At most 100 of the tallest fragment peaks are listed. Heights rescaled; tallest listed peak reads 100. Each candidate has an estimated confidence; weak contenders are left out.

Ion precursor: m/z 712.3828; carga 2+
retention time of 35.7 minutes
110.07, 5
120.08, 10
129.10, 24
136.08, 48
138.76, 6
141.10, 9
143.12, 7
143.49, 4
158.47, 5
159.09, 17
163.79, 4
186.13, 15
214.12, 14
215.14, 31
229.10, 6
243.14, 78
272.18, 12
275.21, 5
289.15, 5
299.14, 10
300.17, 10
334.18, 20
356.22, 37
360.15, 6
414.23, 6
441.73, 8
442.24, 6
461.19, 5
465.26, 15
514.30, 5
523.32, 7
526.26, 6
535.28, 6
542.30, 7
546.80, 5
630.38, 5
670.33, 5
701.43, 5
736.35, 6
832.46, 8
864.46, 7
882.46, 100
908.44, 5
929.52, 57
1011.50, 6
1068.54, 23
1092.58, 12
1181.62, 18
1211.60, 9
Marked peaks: 275.21 (y2+ +KK); 523.32 (y4+ +TF); 882.46 (y7+ +PMM); 441.73 (y7++); 1068.54 (y8+ +W); 1181.62 (y9+ +L); 243.14 (b2+ +IE); 356.22 (b3+ +L); 542.30 (b4+ +W); 129.10 (y1-H2O+); 864.46 (y7-H2O+); 526.26 (y8-NH3++); 215.14 (a2+); 514.30 (a4+); 229.10 (internal PM); 272.18 (internal LW-CO); 300.17 (internal LW); 360.15 (internal PMM); 461.19 (internal PMMT); 120.08 (imm(F)); 159.09 (imm(W))
Suggested sequence: IELWPMMTFKK - 99%
Modified residues: none; Chemical formula: C68H106N14O15S2; Precursor error: +7.5 ppm; Cleavages seen: 5 of 10; Source protein: Probable membrane transporter protein (C3Y92_15590, A0A4P6HPG0); Position in protein: 162-172

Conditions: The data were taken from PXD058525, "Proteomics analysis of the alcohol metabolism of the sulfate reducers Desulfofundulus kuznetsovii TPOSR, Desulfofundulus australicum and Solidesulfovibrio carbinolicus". Experimental condition: material: cells; genotype: wild type; treatment: electron donor: ethanol; dose: 20 mM; medium: sulfate basal medium with cobalt and vitamin B12; time: mid-exponential phase. Proteolysis was carried out with trypsin. MS instrument: Orbitrap Exploris 480 | fragmentation: HCD.